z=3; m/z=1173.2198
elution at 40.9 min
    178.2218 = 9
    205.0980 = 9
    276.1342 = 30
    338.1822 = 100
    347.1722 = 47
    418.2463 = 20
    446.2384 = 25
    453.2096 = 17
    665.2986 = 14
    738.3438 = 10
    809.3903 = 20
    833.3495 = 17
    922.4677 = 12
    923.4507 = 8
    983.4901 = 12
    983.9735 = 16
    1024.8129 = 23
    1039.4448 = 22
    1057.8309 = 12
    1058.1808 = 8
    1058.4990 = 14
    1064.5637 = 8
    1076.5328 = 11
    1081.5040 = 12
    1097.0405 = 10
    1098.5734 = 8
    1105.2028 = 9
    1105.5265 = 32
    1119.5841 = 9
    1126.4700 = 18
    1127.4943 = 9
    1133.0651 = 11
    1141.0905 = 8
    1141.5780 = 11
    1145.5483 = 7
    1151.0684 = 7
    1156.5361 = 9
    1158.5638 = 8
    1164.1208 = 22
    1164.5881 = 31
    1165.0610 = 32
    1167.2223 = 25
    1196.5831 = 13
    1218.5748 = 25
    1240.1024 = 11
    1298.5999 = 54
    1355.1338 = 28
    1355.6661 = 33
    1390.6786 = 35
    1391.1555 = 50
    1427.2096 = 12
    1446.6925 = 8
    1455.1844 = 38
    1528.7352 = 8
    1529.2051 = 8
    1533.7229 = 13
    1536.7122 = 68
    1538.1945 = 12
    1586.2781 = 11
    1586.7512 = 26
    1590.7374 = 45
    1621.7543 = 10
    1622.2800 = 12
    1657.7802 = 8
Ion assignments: b2 (205.0980), b3 (276.1342), y2 (338.1822), b4 (347.1722), a5 (418.2463), b5 (446.2384), y3 (453.2096), y5 (665.2986), b7 (738.3438), b8 (809.3903), b9 (922.4677), b18 2+ (983.4901), y8 (1039.4448), y28 3+ (1081.5040), y18 2+ (1097.0405), y9 (1126.4700), p-H2O 3+ (1167.2223), b22 2+ (1196.5831), y21 2+ (1218.5748), b23 2+ (1240.1024), y22 2+ (1298.5999), y23 2+ (1355.1338), y24 2+ (1390.6786), b26 2+ (1427.2096), y25-NH3 2+ (1446.6925), y25 2+ (1455.1844), y26 2+ (1536.7122), b29 2+ (1590.7374), y28 2+ (1621.7543)
Candidate peptides:
  GFAAVYEAIC[Carbamidomethyl]GGEIRKNEGQIQSPNYPDDYR 99%
Error: +0.2 ppm
Matched intensity: 59%
Cleavages seen: 16 of 30

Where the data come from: The fragments were produced by HCD. The peptides are synthetic standards.